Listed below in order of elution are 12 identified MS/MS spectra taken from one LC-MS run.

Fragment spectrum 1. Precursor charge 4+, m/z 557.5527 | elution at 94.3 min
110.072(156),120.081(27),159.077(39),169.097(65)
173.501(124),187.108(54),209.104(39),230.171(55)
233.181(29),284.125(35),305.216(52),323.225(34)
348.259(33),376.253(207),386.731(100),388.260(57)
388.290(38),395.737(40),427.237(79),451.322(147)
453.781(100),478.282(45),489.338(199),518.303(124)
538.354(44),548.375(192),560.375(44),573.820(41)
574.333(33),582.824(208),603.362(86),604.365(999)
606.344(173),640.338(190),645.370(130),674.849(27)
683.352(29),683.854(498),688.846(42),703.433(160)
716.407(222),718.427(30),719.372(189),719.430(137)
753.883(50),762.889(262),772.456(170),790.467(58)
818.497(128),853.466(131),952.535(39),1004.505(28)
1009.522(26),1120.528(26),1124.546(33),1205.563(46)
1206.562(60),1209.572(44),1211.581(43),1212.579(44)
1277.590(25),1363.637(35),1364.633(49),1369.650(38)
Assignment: [+304.2071]-ALDVSASDEEMARPK[+304.2071], 99%
Modifications: a TMTpro tag on the N-terminus and a TMTpro tag on K15 | Bonds covered: 13 of 14
Fragment annotation:
159.077: int. SA
169.097: int. VS-H2O
187.108: int. VS
305.216: tag ion
348.259: a1
376.253: b1
388.260: y4^2
451.322: y1
453.781: y5^2
489.338: b2
518.303: y6^2
548.375: y2
573.820: y7-H2O^2
582.824: y7^2
604.365: b3
640.338: y8^2
674.849: y9-H2O^2
683.854: y9^2
703.433: b4
719.372: y10^2
753.883: y11-H2O^2
762.889: y11^2
772.456: b5-H2O
790.467: b5
Probably co-isolated: [+304.2071]-TAEIVHAATANLR [z=3] - y5 574.333, b3 606.344, y6 645.370, y7 716.407, b4 719.430, b5 818.497, y8 853.466, y9 952.535

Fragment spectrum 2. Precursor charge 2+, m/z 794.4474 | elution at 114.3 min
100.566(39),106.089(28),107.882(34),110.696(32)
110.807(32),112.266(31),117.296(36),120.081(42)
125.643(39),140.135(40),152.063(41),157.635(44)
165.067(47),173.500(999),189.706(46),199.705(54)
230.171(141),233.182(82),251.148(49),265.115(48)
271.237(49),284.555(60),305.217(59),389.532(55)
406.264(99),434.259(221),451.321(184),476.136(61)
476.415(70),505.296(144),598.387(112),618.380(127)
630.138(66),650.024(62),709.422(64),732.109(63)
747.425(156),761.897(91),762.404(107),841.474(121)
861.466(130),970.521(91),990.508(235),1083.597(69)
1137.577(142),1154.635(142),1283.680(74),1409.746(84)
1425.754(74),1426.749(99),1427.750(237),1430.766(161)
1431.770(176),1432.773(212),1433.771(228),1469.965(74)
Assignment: [+304.2071]-EALENEFK[+304.2071], 99%
Modifications: a TMTpro tag on the N-terminus and a TMTpro tag on K8 | Bonds covered: 7 of 7
Fragment annotation:
120.081: immonium F
305.217: tag ion
406.264: a1
434.259: b1
451.321: y1
505.296: b2
598.387: y2
618.380: b3
709.422: y3-H2O
747.425: b4
841.474: y4
861.466: b5
970.521: y5
990.508: b6
1083.597: y6
1137.577: b7
1154.635: y7

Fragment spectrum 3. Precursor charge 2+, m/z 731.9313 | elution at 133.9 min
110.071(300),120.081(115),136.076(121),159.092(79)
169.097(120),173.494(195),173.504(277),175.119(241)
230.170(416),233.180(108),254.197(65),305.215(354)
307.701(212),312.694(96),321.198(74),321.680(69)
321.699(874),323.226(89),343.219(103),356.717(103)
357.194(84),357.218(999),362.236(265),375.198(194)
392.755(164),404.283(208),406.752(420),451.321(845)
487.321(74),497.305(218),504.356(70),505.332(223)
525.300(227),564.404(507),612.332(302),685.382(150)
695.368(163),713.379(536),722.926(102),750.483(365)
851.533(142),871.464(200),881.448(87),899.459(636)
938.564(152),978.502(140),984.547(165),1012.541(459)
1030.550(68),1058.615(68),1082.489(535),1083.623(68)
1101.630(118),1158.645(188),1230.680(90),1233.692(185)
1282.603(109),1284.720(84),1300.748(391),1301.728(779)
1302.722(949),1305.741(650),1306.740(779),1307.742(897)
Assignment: [+304.2071]-GYSTWLK[+304.2071], 99%
Modifications: a TMTpro tag on the N-terminus and a TMTpro tag on K7 | Bonds covered: 6 of 6
Fragment annotation:
136.076: immonium Y
159.092: immonium W
305.215: tag ion
362.236: b1
451.321: y1
497.305: a2
525.300: b2
564.404: y2
612.332: b3
685.382: a4
695.368: b4-H2O
713.379: b4
722.926: prec-H2O^2
750.483: y3
851.533: y4
871.464: a5
881.448: b5-H2O
899.459: b5
938.564: y5
984.547: a6
1012.541: b6
1083.623: y6-H2O
1101.630: y6

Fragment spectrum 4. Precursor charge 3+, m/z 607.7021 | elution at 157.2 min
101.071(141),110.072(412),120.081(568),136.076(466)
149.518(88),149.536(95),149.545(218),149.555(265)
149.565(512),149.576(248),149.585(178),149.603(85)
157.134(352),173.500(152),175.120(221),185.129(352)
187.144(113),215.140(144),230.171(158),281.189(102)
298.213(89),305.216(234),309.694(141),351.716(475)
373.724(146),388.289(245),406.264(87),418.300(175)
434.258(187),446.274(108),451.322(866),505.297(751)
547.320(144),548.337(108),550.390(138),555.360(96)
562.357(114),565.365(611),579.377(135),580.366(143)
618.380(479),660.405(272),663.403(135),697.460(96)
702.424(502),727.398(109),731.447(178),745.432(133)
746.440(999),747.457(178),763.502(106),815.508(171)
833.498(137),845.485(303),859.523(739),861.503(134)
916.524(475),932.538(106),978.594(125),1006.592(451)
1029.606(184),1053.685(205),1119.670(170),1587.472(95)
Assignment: [+304.2071]-EALQLFIHNK[+304.2071], 99%
Modifications: a TMTpro tag on the N-terminus and a TMTpro tag on K10 | Bonds covered: 9 of 9
Fragment annotation:
101.071: immonium Q
110.072: immonium H
120.081: immonium F
157.134: int. AL-CO
185.129: int. AL
305.216: tag ion
351.716: y3^2
406.264: a1
434.258: b1
451.322: y1
505.297: b2
548.337: y2-NH3
565.365: y2
618.380: b3
702.424: y3
746.440: b4
815.508: y4
859.523: b5
978.594: a6
1006.592: b6
1119.670: b7

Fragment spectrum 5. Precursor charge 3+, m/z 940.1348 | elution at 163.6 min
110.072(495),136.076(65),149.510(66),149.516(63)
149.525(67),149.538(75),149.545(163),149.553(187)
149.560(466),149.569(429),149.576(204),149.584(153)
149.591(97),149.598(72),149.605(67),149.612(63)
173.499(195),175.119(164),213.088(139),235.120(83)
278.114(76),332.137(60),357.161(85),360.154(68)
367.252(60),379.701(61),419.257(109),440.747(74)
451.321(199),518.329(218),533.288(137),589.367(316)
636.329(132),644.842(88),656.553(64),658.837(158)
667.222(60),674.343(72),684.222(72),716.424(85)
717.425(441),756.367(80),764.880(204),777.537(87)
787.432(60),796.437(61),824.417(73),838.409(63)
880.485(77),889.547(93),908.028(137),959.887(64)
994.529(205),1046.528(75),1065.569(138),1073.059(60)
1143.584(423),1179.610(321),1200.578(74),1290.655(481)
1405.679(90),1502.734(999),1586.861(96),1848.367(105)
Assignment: [+304.2071]-NVAQYNANHPDFPMQIEQLER, 99%
Modifications: a TMTpro tag on the N-terminus | Bonds covered: 16 of 20
Fragment annotation:
110.072: immonium H
136.076: immonium Y
175.119: y1
213.088: int. PD
235.120: int. HP
278.114: int. YN
357.161: int. PMQ
360.154: int. PDF
419.257: b1
518.329: b2
589.367: b3
658.837: b9^2
674.343: y5
717.425: b4
756.367: b11-NH3^2
764.880: b11^2
787.432: y6
838.409: b12^2
880.485: b5
994.529: b6
1046.528: y8
1065.569: b7
1143.584: y9
1179.610: b8
1200.578: y20^2
1290.655: y10
1405.679: y11
1502.734: y12

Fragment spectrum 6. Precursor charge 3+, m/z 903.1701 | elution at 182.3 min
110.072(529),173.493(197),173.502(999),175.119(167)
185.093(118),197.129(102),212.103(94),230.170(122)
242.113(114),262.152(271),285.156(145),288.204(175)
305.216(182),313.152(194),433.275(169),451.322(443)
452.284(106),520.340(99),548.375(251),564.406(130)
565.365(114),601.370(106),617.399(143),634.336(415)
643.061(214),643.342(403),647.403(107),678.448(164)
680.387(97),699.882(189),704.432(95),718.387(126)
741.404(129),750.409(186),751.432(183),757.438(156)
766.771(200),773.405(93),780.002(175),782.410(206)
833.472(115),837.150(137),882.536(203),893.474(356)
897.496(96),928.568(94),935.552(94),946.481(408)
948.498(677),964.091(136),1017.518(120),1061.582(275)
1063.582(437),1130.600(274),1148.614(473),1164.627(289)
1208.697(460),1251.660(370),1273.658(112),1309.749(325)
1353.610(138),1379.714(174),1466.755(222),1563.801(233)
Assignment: [+304.2071]-QLASEDISHITPTQGFNIK[+304.2071], 99%
Modifications: a TMTpro tag on the N-terminus and a TMTpro tag on K19 | Bonds covered: 14 of 18
Fragment annotation:
110.072: immonium H
305.216: tag ion
433.275: b1
451.322: y1
564.406: y2
617.399: b3
634.336: b9-H2O^2
643.342: b9^2
678.448: y3
699.882: b10^2
704.432: b4
741.404: b11-H2O^2
750.409: b11^2
833.472: b5
882.536: y5
897.496: prec-NH3^3
948.498: b6
1061.582: b7
1130.600: b8-H2O
1148.614: b8
1208.697: y8
1309.749: y9

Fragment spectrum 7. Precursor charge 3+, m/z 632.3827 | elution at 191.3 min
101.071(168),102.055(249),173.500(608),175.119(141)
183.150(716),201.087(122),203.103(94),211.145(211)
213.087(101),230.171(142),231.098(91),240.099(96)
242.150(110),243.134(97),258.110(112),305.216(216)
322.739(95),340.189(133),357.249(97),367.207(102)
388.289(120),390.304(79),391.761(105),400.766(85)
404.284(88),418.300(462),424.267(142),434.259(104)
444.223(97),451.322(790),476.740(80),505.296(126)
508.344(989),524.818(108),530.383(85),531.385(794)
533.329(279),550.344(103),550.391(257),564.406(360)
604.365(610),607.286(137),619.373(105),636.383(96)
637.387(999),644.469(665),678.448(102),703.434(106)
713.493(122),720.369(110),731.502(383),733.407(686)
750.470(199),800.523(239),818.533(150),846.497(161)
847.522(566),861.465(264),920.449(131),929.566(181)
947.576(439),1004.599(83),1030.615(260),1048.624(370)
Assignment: [+304.2071]-LLLSSETPIEGK[+304.2071], 99%
Modifications: a TMTpro tag on the N-terminus and a TMTpro tag on K12 | Bonds covered: 11 of 11
Fragment annotation:
102.055: immonium E
183.150: int. PI-CO
203.103: int. ET-CO
211.145: int. PI
213.087: int. ET-H2O
231.098: int. ET
243.134: int. IE
305.216: tag ion
340.189: int. PIE
390.304: a1
418.300: b1
424.267: y5^2
451.322: y1
508.344: y2
531.385: b2
619.373: y3-H2O
637.387: y3
644.469: b3
713.493: b4-H2O
731.502: b4
750.470: y4
800.523: b5-H2O
818.533: b5
847.522: y5
929.566: b6-H2O
947.576: b6
1030.615: b7-H2O
1048.624: b7

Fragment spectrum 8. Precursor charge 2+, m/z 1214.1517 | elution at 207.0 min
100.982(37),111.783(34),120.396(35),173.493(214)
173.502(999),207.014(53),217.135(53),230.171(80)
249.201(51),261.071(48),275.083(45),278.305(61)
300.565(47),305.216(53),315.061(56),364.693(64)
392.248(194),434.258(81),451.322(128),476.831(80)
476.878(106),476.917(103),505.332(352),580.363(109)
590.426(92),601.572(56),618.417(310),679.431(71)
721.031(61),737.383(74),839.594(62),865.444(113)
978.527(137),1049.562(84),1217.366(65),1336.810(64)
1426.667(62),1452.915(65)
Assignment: [+304.2071]-SLLPNSSQDELMEVEK[+304.2071], 90%
Modifications: a TMTpro tag on the N-terminus and a TMTpro tag on K16 | Bonds covered: 6 of 15
Fragment annotation:
305.216: tag ion
392.248: b1
451.322: y1
505.332: b2
580.363: y2
590.426: a3
618.417: b3
679.431: y3

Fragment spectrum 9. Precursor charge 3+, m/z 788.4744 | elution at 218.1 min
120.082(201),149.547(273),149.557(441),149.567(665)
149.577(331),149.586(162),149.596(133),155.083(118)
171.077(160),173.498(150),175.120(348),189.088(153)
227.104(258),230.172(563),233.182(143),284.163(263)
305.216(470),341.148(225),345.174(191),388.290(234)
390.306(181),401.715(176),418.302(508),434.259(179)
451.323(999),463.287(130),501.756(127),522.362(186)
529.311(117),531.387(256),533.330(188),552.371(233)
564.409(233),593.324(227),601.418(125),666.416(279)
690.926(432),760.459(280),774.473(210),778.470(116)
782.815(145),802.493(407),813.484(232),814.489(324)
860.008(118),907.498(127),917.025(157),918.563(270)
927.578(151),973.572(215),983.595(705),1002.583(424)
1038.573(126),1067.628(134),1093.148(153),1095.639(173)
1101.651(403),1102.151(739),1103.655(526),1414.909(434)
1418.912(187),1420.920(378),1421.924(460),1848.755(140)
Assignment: [+304.2071]-LLNDTSK[+304.2071]PVGLLLSER, 90%
Modifications: a TMTpro tag on the N-terminus and a TMTpro tag on K7 | Bonds covered: 6 of 15
Fragment annotation:
175.120: y1
305.216: tag ion
390.306: a1
418.302: b1
531.387: b2
690.926: b7^2
760.459: b4
802.493: y12^2
860.008: y13^2
917.025: y14^2
973.572: y15^2
983.595: y9

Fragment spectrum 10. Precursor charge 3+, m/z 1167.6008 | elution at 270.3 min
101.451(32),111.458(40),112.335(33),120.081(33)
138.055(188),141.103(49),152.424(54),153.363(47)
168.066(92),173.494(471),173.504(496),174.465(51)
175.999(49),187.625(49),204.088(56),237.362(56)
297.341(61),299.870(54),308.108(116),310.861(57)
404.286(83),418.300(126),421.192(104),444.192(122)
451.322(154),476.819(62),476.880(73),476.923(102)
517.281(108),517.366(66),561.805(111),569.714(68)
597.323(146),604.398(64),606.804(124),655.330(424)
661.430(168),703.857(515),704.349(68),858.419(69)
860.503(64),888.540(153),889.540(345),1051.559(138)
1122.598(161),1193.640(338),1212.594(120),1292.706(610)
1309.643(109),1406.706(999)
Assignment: [+304.2071]-VLSGSSSEAAVPSVC[+57.0215]FLVPPPNQEAQEAVAR, 90%
Modifications: a TMTpro tag on the N-terminus and carbamidomethylation on C15 | Bonds covered: 11 of 30
Fragment annotation:
120.081: immonium F
308.108: int. C[+57.0215]F
404.286: b1
421.192: int. C[+57.0215]FL
444.192: int. PSVC[+57.0215]
517.366: b2
604.398: b3
606.804: y11^2
655.330: y12^2
661.430: b4
703.857: y13^2
704.349: int. PSVC[+57.0215]FL
1051.559: b8
1122.598: b9
1193.640: b10
1212.594: y11
1292.706: b11
1309.643: y12
1406.706: y13

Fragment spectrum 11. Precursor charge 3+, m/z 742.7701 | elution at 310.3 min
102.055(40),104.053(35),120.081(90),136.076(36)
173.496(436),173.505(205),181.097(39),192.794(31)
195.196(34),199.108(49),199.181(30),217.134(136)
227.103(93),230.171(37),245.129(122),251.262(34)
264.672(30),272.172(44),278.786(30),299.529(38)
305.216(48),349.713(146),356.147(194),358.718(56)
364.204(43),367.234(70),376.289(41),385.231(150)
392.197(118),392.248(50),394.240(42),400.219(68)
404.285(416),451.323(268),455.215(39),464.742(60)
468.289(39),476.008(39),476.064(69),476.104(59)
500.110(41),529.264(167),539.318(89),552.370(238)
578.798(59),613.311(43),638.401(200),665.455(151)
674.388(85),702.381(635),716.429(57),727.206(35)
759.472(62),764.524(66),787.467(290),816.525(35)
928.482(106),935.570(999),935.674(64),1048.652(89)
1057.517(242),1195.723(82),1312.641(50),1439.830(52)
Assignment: [+304.2071]-VPQSAPFFIPTVPGLVPR, 90%
Modifications: a TMTpro tag on the N-terminus | Bonds covered: 8 of 17
Fragment annotation:
120.081: immonium F
272.172: y2
305.216: tag ion
367.234: int. VPGL
376.289: a1
392.197: int. PFF
404.285: b1
468.289: y9^2
638.401: y6
716.429: b4
759.472: a5
787.467: b5
935.570: y9
1048.652: y10
1195.723: y11
Probably co-isolated: [+304.2071]-SFYPEEVSSMVLTK[+304.2071] [z=3] - y1 451.323, b2 539.318, y2 552.370, y3 665.455, b3 702.381, y4 764.524, b5 928.482, b6 1057.517

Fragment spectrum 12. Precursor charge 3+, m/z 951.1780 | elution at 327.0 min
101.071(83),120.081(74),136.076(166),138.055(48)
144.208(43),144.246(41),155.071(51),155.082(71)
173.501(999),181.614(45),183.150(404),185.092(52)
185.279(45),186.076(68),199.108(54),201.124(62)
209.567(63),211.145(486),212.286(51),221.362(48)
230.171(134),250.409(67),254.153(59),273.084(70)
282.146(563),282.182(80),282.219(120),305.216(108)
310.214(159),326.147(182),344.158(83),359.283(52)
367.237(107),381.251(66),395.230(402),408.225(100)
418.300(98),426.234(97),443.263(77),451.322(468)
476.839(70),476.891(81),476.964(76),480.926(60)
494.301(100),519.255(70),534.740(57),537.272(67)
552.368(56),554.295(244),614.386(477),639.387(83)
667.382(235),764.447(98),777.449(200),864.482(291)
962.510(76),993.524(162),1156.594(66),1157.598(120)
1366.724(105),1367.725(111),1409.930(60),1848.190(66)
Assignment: [+42.0106]-AAPLVPLSQQIPGGNPLYESYYK[+304.2071], 99%
Modifications: acetylation on the N-terminus and a TMTpro tag on K23 | Bonds covered: 11 of 22
Fragment annotation:
101.071: immonium Q
136.076: immonium Y
185.092: b2
254.153: a3
282.146: b3
282.182: int. APL
305.216: tag ion
310.214: int. PLV
326.147: int. PGGN
344.158: int. SQQ
367.237: a4
381.251: int. APLV
395.230: b4
426.234: int. PLSQ
451.322: y1
494.301: b5
554.295: int. PLSQQ
614.386: y2
667.382: int. PLSQQI
777.449: y3
864.482: y4
993.524: y5
1156.594: y6
1366.724: y8
1367.725: y8 isotope

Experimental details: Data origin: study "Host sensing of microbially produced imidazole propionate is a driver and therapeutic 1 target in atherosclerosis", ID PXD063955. Species sampled: Mus musculus. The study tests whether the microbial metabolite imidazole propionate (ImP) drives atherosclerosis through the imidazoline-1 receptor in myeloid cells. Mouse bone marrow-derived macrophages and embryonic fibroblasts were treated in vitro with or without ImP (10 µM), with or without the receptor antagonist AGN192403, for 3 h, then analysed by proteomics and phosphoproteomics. The proteins had been digested by trypsin. Run on Orbitrap Fusion, fragmented with HCD.